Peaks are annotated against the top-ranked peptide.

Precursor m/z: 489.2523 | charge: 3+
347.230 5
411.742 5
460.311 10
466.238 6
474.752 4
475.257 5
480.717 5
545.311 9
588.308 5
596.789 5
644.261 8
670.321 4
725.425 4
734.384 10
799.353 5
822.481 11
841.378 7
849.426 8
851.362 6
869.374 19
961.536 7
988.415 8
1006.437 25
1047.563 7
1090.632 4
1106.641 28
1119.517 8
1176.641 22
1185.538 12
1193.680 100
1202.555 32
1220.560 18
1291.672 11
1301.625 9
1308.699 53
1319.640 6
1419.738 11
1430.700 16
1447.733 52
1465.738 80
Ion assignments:
347.230  y_3
411.742  y_8^2
460.311  y_4
545.311  y_10-NH3^2
644.261  b_5
725.425  y_7
822.481  y_8
841.378  a_8
851.362  b_8-H2O
869.374  b_8
988.415  b_9-H2O
1006.437  b_9
1106.641  y_10
1119.517  b_10
1176.641  y_11-NH3
1193.680  y_11
1202.555  b_11-H2O
1220.560  b_11
1291.672  y_12-NH3
1301.625  b_12-H2O
1308.699  y_12
1319.640  b_12
1465.738  prec
Call: (+27.99)-EDSQRPGAHLTVK (80%)
Neutral mass: 1464.735 Da

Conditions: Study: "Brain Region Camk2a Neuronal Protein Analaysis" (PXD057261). Sampled organism(s): Mus musculus. Sample details: extract: BONCAT-labelled protein enrichment (DBCO beads). Digested with trypsin. The data come from timsTOF Pro.